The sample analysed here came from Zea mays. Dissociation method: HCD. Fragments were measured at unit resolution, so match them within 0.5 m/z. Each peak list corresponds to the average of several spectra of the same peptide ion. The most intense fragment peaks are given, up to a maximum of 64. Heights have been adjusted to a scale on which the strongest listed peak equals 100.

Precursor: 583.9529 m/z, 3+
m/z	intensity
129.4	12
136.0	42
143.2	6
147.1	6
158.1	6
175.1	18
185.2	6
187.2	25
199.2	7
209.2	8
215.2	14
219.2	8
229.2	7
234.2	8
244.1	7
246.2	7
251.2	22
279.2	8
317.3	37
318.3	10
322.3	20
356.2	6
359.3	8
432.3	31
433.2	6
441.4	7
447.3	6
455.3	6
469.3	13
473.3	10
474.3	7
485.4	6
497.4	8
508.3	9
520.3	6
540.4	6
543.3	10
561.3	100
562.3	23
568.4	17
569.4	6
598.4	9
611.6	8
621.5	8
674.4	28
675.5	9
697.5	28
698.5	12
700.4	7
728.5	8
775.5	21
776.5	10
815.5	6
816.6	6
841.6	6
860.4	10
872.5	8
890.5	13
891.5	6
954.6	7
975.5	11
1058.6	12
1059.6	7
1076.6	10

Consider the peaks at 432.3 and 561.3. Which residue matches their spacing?
Observed difference: 129.0. Matching residue: glutamate (E). Residue mass: 129.0.

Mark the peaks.
175.1 is y_1, 246.2 is y_2, 317.3 is y_3, 432.3 is y_4, 561.3 is y_5, 674.4 is y_6, 775.5 is y_7, 890.5 is y_8, 251.2 is b_2, 322.3 is b_3, 469.3 is b_4, 568.4 is b_5, 697.5 is b_6, 860.4 is b_7, 975.5 is b_8, 1076.6 is b_9, 158.1 is y_1-NH3, 229.2 is y_2-NH3, 543.3 is y_5-H2O, 872.5 is y_8-H2O, 1058.6 is b_9-H2O, 441.4 is a_4, 136.0 is imm. Y, 433.2 is y_4 M+1, 562.3 is y_5 M+1, 569.4 is b_5 M+1, 675.5 is y_6 M+1, 698.5 is b_6 M+1, 776.5 is y_7 M+1, 891.5 is y_8 M+1, 1059.6 is b_9-H2O M+1

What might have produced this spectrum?
LHAFVEYDTIEDAAR, 99%

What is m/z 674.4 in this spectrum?
You are looking at y_6 at m/z 674.4, which corresponds to the last 6 residues (IEDAAR), charge 1+.

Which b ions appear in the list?
b2, b3, b4, b5, b6, b7, b8 and b9.